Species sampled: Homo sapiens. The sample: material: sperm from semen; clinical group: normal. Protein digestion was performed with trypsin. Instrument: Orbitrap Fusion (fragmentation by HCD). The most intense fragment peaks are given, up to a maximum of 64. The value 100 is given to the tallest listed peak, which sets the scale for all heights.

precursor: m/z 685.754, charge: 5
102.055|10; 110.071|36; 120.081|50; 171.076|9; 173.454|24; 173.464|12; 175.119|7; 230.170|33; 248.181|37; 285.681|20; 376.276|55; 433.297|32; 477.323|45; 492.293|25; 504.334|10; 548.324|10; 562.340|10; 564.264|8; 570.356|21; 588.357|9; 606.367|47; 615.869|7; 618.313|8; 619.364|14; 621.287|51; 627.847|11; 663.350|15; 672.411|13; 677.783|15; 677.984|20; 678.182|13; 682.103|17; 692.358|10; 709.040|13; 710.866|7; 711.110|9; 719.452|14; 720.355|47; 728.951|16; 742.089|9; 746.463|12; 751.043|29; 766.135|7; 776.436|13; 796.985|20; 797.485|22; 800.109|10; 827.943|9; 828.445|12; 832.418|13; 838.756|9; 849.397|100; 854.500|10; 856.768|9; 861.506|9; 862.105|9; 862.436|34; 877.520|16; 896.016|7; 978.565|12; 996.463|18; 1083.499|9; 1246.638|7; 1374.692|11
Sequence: (+229.16)-SC(+57.02)SGVEFSTSGSSNTDTGK(+229.16)VTGTLETK(+229.16) (very strong, 99%)
Share of listed intensity explained: 49%
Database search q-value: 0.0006
Taxon: Homo sapiens
Neutral mass: 3423.734 Da
Order not fixed by the main ion series: S1-S3, T9-T15, G18-V20, G22-T23
Ion assignments:
102.055 E immonium
120.081 F immonium
230.170 tag ion
376.276 y1
477.323 y2
564.264 b3
588.357 y3-18
606.367 y3
621.287 b4
692.358 a5
719.452 y4
720.355 b5
746.463 y10^2
796.985 y11^2
797.485 y11^2 isotope
849.397 b6
854.500 y12^2
877.520 y6
896.016 y13-18^2
978.565 y7
996.463 b7
1083.499 b8